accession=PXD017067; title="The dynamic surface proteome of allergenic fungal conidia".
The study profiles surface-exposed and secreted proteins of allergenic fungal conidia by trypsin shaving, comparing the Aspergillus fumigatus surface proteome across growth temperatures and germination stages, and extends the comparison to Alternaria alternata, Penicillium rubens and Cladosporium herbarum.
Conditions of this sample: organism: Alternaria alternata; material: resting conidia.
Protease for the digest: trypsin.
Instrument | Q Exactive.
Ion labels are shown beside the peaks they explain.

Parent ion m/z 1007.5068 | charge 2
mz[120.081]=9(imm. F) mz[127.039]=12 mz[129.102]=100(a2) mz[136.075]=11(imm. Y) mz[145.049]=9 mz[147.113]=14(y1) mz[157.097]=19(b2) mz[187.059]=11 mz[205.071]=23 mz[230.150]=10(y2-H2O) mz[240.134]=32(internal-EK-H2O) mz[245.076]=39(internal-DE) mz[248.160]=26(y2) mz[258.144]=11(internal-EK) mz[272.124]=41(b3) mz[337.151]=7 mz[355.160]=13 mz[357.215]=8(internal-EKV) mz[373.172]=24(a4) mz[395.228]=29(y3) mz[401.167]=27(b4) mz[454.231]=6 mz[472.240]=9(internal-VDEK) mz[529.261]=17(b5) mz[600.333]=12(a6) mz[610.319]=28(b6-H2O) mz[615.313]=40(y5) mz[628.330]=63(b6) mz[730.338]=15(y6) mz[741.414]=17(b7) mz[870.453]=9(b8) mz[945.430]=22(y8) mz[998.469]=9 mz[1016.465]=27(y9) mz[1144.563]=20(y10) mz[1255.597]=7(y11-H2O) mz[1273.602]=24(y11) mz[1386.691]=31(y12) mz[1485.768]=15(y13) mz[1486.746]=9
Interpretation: GVDEKVIEKASQDGYFTK (confidence 99%)
Calculated mass: 2013.0055 Da; Precursor error: -3.2 ppm; Matched intensity: 88%; Cleavages seen: 14 of 17; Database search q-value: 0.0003; Protein match: 60S ribosomal protein L6 (AA0117_g6467, A0A177DLR6); Position in protein: 118-135; Measured neutral mass: 2012.999 Da